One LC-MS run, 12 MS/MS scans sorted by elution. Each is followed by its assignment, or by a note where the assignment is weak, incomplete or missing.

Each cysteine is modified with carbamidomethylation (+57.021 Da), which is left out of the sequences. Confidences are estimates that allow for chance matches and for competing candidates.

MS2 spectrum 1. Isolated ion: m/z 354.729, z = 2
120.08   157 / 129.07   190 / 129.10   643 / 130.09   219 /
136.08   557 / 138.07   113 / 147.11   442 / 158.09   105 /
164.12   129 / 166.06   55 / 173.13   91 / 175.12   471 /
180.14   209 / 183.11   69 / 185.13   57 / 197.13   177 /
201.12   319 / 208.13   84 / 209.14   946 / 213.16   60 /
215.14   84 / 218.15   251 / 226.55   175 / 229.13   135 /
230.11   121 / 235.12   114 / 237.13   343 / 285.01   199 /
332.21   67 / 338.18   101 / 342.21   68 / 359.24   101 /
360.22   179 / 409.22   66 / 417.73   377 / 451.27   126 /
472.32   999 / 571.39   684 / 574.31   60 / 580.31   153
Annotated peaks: none made
Best candidate: no peptide assigned

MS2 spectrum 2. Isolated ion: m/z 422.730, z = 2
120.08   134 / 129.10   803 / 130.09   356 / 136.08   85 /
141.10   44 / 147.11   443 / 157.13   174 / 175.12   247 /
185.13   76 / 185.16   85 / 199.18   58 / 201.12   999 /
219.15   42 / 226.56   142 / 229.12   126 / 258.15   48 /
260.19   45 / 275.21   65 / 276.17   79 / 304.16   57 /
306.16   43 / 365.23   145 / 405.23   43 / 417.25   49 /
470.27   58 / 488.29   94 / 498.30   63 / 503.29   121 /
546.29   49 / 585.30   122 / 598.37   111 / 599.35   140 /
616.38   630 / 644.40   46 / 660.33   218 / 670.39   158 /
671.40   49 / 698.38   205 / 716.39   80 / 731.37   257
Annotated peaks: y1 +R = 175.12; y2 +E = 304.16; y3 +I = 417.25; y4 +E = 546.29; y5 +N = 660.33; y6 +A = 731.37; b2 +IA = 185.13; a2 = 157.13
Best candidate: IANEIER (90%) / LANIEER (5%)
Different peptides fit this precursor.
Modifications: none; Theoretical neutral mass: 843.4450 Da; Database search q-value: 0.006; Order not shown by the fragments: none

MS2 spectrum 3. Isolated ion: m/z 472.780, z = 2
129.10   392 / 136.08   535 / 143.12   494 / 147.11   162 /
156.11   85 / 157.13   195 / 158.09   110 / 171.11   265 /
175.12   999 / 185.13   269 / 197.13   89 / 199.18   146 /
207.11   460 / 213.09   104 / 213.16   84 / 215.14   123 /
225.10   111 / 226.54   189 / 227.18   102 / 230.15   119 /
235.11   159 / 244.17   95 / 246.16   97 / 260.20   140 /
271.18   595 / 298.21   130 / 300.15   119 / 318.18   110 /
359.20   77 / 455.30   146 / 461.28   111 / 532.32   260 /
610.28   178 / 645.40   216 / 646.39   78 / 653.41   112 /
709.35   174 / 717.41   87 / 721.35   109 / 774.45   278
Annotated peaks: y1 +R = 175.12; y4 +TGK = 461.28; y5 +A = 532.32; y6 +I = 645.40; y7 +E = 774.45; b2 +GI = 171.11; b3 +E = 300.15; y1-NH3 = 158.09; a2 = 143.12
Best candidate: GIEIATGKR (85%) / none of these (15%)
Modifications: none; Theoretical neutral mass: 943.5451 Da; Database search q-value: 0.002; Order not shown by the fragments: G1-I2, T6-K8

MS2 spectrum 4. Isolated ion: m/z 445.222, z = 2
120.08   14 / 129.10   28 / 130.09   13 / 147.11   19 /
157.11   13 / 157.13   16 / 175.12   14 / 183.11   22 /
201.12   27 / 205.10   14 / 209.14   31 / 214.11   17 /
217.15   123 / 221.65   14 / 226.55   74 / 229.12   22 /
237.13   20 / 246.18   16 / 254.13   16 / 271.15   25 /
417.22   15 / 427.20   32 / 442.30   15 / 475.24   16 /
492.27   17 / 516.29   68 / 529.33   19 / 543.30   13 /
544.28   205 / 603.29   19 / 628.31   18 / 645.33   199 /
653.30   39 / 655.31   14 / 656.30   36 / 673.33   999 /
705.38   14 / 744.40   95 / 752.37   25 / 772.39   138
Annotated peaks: y1 +R = 175.12; y5 = 653.30; y6 +V = 752.37; b2 +HV = 237.13; y1-H2O = 157.11; a2 = 209.14; F immonium = 120.08
Best candidate: HVAFMER (35%) / none of these (65%)

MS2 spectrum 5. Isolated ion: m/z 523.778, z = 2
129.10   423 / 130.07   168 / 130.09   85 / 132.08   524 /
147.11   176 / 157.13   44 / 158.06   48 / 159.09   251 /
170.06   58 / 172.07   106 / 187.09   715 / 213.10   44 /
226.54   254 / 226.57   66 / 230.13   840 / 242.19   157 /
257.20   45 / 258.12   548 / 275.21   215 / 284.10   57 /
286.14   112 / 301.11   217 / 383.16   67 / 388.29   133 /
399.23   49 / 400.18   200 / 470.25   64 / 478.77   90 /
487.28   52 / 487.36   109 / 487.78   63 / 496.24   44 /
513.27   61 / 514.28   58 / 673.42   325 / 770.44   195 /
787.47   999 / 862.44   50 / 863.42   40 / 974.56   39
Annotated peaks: none made
Best candidate: none found

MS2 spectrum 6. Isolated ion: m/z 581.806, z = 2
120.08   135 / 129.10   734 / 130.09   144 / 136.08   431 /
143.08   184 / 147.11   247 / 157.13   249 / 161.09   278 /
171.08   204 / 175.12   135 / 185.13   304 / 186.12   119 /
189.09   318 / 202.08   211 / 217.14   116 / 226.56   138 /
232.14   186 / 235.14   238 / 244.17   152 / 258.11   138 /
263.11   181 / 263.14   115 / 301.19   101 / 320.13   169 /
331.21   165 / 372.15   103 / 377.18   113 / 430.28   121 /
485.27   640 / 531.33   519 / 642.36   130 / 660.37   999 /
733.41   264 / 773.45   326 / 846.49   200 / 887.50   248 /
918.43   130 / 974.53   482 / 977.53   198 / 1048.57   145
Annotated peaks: none made
Best candidate: no peptide assigned

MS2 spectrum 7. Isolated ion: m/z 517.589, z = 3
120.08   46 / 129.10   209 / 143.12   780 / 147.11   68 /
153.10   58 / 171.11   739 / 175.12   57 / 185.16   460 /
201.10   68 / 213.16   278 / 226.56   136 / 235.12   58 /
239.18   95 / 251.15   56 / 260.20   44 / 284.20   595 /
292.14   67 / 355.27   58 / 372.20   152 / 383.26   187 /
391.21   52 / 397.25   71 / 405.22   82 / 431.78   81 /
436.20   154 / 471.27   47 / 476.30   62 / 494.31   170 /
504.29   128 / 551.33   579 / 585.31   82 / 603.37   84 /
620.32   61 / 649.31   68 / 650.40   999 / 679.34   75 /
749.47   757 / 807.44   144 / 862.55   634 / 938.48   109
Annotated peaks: y1 +R = 175.12; y4 +GM[+15.9949]G = 436.20; y6 +NV = 649.31; b5 = 620.32; y4-CH4SO = 372.20; y5-CH4SO = 471.27; y6-CH4SO = 585.31; F immonium = 120.08
Best candidate: GTKFWPGQNVGM[+15.9949]GR (90%)
Modifications: oxidation on M12; Theoretical neutral mass: 1549.7460 Da; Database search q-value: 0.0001; Order not shown by the fragments: G1-W5, P6-Q8, N9-V10, G11-G13
Further peaks fit a co-eluting peptide: AVIVVGPHLK, charge 2, m/z 516.83; its peaks: y1 = 147.11; b2 = 171.11; y2 = 260.20; b3 = 284.20; b4 = 383.26; y3 = 397.25; y4 = 494.31; y5 = 551.33; y6 = 650.40; y7 = 749.47; y8 = 862.55

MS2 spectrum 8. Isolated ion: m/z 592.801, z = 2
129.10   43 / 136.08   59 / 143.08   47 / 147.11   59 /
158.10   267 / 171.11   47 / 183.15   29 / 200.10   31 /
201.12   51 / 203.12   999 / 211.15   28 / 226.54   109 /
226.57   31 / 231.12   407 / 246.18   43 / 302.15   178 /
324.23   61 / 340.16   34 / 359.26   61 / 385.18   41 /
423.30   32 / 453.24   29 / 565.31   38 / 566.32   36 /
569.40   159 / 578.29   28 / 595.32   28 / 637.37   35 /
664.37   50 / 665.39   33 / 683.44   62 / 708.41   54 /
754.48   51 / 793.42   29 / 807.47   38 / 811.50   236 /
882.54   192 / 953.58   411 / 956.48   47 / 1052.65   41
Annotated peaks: y4 = 565.31; y5 +V = 664.37; y6 +E = 793.42; y7 +Y = 956.48; a2 = 201.12; Y immonium = 136.08
Best candidate: EVYEVIYNR (80%) / none of these (20%)
Further peaks fit a co-eluting peptide: MVAAGANPILVK, charge 2, m/z 592.35; its peaks: y1 = 147.11; b2 = 231.12; y2 = 246.18; b3 = 302.15; y3 = 359.26; y5 = 569.40; y6 = 683.44; y7 = 754.48; y8 = 811.50; y9 = 882.54; y10 = 953.58; y11 = 1052.65

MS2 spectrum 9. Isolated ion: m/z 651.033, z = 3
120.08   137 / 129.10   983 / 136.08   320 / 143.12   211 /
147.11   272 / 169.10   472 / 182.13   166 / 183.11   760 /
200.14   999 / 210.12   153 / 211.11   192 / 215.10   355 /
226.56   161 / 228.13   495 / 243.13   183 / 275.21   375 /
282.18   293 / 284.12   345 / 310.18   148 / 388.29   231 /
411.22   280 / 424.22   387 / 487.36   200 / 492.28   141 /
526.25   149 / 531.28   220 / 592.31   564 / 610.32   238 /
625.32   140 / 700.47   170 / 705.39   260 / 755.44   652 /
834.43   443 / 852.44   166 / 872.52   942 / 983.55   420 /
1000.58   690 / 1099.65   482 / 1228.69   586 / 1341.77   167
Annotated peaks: none made
Best candidate: no reliable match

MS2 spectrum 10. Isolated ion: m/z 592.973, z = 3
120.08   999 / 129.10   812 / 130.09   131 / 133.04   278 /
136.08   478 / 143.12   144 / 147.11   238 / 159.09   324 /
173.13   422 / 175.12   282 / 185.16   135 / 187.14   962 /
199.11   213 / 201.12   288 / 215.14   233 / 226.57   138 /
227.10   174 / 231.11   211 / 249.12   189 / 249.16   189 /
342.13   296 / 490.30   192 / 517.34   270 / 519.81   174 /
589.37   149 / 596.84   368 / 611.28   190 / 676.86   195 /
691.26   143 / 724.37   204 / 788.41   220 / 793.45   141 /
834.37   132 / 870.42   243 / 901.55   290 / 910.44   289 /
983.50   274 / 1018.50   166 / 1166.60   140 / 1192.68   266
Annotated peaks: y1 +K = 147.11; y6 = 788.41; y8 +TE = 1018.50; y1-H2O = 129.10; y1-NH3 = 130.09; F immonium = 120.08
Best candidate: M[+15.9949]TVGQILTEPM[+15.9949]LFHK (60%) / M[+15.9949]NLRINHSDYGLISK (5%) / none of these (35%)
Different peptides fit this precursor.

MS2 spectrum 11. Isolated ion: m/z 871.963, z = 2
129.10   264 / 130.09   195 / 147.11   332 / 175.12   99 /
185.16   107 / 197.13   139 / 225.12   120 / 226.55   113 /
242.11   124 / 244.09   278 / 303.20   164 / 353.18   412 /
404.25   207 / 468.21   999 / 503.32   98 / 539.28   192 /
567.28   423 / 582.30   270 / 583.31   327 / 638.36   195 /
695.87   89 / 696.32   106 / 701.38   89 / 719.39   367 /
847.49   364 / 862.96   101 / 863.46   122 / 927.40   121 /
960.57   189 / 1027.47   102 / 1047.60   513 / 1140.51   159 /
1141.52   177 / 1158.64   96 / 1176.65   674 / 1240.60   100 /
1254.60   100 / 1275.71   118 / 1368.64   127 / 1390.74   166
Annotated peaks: y1 +K = 147.11; y3 +GV = 303.20; y4 +T = 404.25; y5 +V = 503.32; y7 +SE = 719.39; y8 +K = 847.49; y9 +L = 960.57; y10 +S = 1047.60; y11 +E = 1176.65; y12 +V = 1275.71; y12^2+ = 638.36; y13 +D = 1390.74; y13^2+ = 695.87; b2 +[-17.0265]-QI = 225.12; b3 +Q = 353.18; b4 +D = 468.21; b5 +V = 567.28; b6 +E = 696.32; b11 = 1240.60; y1-H2O = 129.10; y1-NH3 = 130.09; y7-H2O = 701.38; y11-H2O = 1158.64; a2 = 197.13; a5 = 539.28; p-H2O^2+ = 862.96; p-NH3^2+ = 863.46; QD internal = 244.09
Best candidate: [-17.0265]-QIQDVESLKSEVTGVK (99%)
Modifications: cyclisation to pyroglutamate on the N-terminus; Theoretical neutral mass: 1741.9098 Da; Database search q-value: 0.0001; Order not shown by the fragments: Q1-I2, S10-E11, G14-V15

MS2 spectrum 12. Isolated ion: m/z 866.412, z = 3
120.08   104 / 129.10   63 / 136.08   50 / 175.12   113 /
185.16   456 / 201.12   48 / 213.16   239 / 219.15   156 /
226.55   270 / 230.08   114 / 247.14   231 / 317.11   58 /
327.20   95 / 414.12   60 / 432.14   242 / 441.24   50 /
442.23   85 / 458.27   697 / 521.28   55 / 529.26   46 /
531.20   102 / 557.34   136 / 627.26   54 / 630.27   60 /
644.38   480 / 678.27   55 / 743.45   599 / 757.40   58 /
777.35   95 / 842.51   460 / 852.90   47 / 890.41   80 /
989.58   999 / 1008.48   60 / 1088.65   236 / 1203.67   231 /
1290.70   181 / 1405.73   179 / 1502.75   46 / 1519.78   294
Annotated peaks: y1 +R = 175.12; y4 +AFQ = 521.28; y8 = 1008.48; y14^2+ = 852.90; b2 +VF = 247.14; a2 = 219.15; F immonium = 120.08
Best candidate: VFVTAM[+15.9949]DISPM[+15.9949]DHLLMQDAFQR (45%) / VFVTAM[+15.9949]DISPMDHLLM[+15.9949]QDAFQR (15%) / none of these (40%)
The doubt is over which residue is modified.
Further peaks fit a co-eluting peptide: VINDSDVFVVSVPSVR, charge 2, m/z 866.47; its peaks: b2 = 213.16; b3 = 327.20; b4 = 442.23; y4 = 458.27; b5 = 529.26; y5 = 557.34; y8 = 842.51; y9 = 989.58; y10 = 1088.65; y11 = 1203.67; y12 = 1290.70; y13 = 1405.73

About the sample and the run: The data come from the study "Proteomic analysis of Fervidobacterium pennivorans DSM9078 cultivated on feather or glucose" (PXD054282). The biological material was derived from Fervidobacterium pennivorans DSM 9078. Recorded for this sample: strain: DSM 9078; genome: CP003260. Proteins were proteolysed with trypsin. Mass spectrometer: Orbitrap Exploris 480.